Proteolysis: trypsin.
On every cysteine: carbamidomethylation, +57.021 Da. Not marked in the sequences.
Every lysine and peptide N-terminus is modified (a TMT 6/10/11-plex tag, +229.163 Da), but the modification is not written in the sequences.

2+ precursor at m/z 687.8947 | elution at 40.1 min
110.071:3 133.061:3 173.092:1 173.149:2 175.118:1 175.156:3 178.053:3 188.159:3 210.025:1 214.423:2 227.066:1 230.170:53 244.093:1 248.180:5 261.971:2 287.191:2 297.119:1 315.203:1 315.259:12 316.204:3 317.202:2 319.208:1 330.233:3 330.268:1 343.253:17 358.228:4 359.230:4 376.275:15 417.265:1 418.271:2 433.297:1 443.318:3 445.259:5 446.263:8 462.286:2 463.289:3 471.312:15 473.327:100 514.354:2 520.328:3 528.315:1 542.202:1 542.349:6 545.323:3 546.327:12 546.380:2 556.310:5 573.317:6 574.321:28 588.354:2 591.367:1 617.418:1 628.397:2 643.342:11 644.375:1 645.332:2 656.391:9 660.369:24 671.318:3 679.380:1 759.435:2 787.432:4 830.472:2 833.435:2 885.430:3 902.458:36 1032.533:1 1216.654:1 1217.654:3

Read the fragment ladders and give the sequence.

The precursor sits at m/z 687.8947 with charge 2+, so the neutral mass is 1373.775 Da.

y-ion series, C-terminus onward, starting at 19.018 (water plus a proton):
y1 376.275: +357.257 = K(+229.16)
y2 473.327: +97.052 = P
y3 588.354: +115.027 = D
y5 833.435: +245.081 = perhaps M + N (order unknown)
y7 1032.533: +199.098 = perhaps A + Q (order unknown)
Last y -> MH+ (whole peptide): 342.25 = L/I with the terminal +229.16

b ladder, read from the N-terminal end, beginning with a proton (1.007):
b1 343.253: +342.246 = L/I with the terminal +229.16
b2 471.312: +128.059 = Q
b3 542.349: +71.037 = A
b4 656.391: +114.042 = N
b5 787.432: +131.041 = M
b6 902.458: +115.026 = D
Final b -> MH+ less water: 454.31 = perhaps K(+229.16) + P (order unknown)

Record: peptide IQANMDPK, matched; mass 1373.774 Da, calculated. Telling L from I takes more than these masses.

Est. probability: 0.99
Fragment annotation: 230.170 -> intact tag, 315.259 -> a(1), 343.253 -> b(1), 376.275 -> y(1), 443.318 -> a(2), 471.312 -> b(2), 473.327 -> y(2), 514.354 -> a(3), 542.349 -> b(3), 588.354 -> y(3), 628.397 -> a(4), 656.391 -> b(4), 679.380 -> precursor-NH3^2, 759.435 -> a(5), 787.432 -> b(5), 833.435 -> y(5), 885.430 -> b(6)-NH3, 902.458 -> b(6), 1032.533 -> y(7)